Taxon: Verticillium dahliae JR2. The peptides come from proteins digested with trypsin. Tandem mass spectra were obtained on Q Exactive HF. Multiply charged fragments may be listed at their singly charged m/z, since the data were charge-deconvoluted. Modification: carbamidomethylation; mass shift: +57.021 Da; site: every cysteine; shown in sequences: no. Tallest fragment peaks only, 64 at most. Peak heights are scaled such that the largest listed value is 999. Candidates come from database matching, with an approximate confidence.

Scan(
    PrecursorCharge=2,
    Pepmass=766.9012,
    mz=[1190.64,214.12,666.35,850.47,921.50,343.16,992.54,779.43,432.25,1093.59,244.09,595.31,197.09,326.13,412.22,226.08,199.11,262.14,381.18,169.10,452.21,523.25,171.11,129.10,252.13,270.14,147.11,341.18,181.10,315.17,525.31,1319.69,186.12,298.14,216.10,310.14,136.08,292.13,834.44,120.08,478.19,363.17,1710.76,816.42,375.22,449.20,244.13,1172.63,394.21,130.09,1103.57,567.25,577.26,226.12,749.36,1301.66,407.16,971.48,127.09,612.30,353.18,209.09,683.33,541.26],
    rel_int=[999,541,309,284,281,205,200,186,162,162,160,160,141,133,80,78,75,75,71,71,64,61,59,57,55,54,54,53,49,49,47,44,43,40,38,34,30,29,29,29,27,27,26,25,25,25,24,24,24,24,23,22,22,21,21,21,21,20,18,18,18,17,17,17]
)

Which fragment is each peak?
y1-H2O (129.10), y1-NH3 (130.09), immonium Y (136.08), y1 (147.11), int(GL) (171.11), int(PT-H2O) (181.10), a2 (186.12), b2-NH3 (197.09), int(PT) (199.11), b2 (214.12), int(NE-CO) (216.10), int(NE-H2O) (226.08), int(NE) (244.09), y2-H2O (244.13), int(PTA-H2O) (252.13), y2 (262.14), int(PTA) (270.14), int(AYG) (292.13), a3 (315.17), b3-NH3 (326.13), int(PTAA) (341.18), b3 (343.16), y3 (375.22), int(PTAAA) (412.22), y4 (432.25), int(YGLD) (449.20), b5-H2O (523.25), int(PTAAAI) (525.31), b5 (541.26), y5 (595.31), b6 (612.30), y6 (666.35), b7 (683.33), y7 (779.43), y8 (850.47), y9 (921.50), y10 (992.54), y11 (1093.59), y12-H2O (1172.63), y12 (1190.64), y13-H2O (1301.66), y13 (1319.69)

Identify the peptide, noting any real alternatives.
1. VNEPTAAAIAYGLDK (firm)

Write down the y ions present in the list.
y1, y2, y3, y4, y5, y6, y7, y8, y9, y10, y11, y12 and y13.

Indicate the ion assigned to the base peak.
For m/z 1190.64, the assignment is y12: the last 12 residues (PTAAAIAYGLDK), charge 1+.

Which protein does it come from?
Endoplasmic reticulum chaperone BiP (BJF96_g2761, A0AA44WLV1), residues 210 to 224; the same sequence is also encoded elsewhere (other genes: 1).